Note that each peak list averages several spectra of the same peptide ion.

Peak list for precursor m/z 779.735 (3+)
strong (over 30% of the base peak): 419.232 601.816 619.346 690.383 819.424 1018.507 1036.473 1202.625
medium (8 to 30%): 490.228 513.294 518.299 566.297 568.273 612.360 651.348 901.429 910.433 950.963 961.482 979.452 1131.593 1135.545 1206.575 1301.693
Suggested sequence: KGDVIVSFDGIAVGC(cam)EATVPFR, probability 0.99
Modified residues: carbamidomethylation on C15 | Chemical formula: C104H165N27O32S | Theoretical neutral mass: 2336.1835 Da | Cleavages seen: 13 of 21 | Order taken from the database: K1-I5, S7-D9, P20-R22
Fragment ions:
y3	419.232
y8²⁺	490.228
b5	513.294
y4	518.299
b11²⁺	566.297
y10²⁺	568.273
b12²⁺	601.816
b6	612.360
y5	619.346
b13²⁺	651.348
y6	690.383
y7	819.424
b18-H2O²⁺	901.429
b18²⁺	910.433
b19-H2O²⁺	950.963
b9	961.482
y8	979.452
b10	1018.507
y9	1036.473
b11	1131.593
y10	1135.545
b12	1202.625
y11	1206.575
b13	1301.693

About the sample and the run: Taxon: Zea mays. Precursor fragmentation: CID.